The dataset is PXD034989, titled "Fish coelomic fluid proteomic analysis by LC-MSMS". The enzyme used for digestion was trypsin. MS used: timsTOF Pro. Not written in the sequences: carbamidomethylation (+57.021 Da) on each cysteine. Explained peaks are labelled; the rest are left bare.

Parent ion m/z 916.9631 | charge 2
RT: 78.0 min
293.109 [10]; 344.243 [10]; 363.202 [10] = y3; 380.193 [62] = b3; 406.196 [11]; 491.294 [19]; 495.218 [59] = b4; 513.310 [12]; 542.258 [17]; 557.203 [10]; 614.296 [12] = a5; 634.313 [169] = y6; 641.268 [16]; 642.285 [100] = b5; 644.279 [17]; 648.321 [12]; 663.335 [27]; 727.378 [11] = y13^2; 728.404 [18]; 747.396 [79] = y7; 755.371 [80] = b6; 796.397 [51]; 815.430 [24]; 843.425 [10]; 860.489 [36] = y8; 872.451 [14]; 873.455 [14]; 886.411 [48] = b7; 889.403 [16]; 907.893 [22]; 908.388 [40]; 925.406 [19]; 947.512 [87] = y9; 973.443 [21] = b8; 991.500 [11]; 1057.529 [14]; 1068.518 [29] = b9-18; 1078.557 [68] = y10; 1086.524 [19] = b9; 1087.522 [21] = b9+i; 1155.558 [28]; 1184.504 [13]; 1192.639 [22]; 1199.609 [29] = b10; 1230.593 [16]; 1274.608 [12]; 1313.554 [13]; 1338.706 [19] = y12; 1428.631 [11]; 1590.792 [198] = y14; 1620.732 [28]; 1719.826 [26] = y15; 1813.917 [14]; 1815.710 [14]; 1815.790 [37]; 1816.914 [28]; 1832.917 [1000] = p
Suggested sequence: IEHDFLMSLLPSSSTR - 0.99
Modified residues: none
Calculated mass: 1831.9138 Da
Error: -1.2 ppm
Matched intensity: 77%
Cleavages seen: 11 of 15
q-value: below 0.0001
Precursor neutral mass: 1831.912 Da
Residues the ladder does not order: P11-S13, S14-R16
Probable co-eluting peptide: EYLLECVNGIGMDYR (2+, m/z 916.42): b3 406.196, y5 641.268, b5 648.321, y11 1313.554